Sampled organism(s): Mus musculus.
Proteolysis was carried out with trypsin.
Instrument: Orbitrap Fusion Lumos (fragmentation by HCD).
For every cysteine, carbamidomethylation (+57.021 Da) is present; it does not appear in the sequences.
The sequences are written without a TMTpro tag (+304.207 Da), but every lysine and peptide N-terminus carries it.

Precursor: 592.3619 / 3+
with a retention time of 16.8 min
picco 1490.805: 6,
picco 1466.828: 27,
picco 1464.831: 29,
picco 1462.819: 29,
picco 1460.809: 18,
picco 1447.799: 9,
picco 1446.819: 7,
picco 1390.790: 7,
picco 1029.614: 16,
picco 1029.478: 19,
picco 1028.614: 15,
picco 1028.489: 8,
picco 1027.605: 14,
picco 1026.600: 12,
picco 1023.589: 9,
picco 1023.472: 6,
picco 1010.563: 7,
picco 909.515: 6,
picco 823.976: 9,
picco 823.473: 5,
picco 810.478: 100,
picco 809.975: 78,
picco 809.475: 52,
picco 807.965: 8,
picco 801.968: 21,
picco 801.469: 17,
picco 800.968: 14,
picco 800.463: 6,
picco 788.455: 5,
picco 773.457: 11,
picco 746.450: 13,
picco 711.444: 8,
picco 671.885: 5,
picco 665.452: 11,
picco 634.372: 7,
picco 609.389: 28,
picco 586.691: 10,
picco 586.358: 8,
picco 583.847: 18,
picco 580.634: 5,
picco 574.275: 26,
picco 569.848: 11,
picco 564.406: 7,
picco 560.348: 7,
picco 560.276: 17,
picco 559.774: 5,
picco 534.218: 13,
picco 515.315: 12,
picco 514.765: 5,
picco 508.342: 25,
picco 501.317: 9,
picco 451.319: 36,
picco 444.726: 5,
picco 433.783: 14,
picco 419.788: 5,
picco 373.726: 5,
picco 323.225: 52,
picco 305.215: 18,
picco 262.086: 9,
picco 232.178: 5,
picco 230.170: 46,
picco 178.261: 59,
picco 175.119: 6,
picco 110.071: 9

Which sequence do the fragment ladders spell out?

In neutral form, the 3+ precursor at m/z 592.3619 has a mass of 1774.064 Da.

The y ladder begins at 19.018 (water plus a proton) and is read from the C-terminus:
y1 451.319: +432.301 = K(+304.21)
y2 508.342: +57.023 = G
y3 609.389: +101.047 = T
y4 746.450: +137.061 = H
y5 909.515: +163.065 = Y
Remainder from the last y ion to MH+: 865.56 = a mass that would fit E + K(+304.21), after taking off the terminal +304.21

Together the steps give (865.56 Da)YHTGK, with each open stretch written as its mass.

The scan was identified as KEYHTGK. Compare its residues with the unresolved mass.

The gap of 865.56 is (tmtpro)-K(tmtpro)E, calculated 865.552.
Peptide mass: 1774.056 Da (calculated).

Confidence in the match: 0.99
Explained peaks: 110.071 [H immonium], 305.215 [cleaved tag], 373.726 [y4²⁺], 433.783 [b2²⁺], 451.319 [y1], 508.342 [y2], 515.315 [b3²⁺], 583.847 [b4²⁺], 586.358 [precursor-H2O³⁺], 586.691 [precursor-NH3³⁺], 609.389 [y3], 634.372 [b5²⁺], 746.450 [y4], 909.515 [y5], 1029.614 [b3]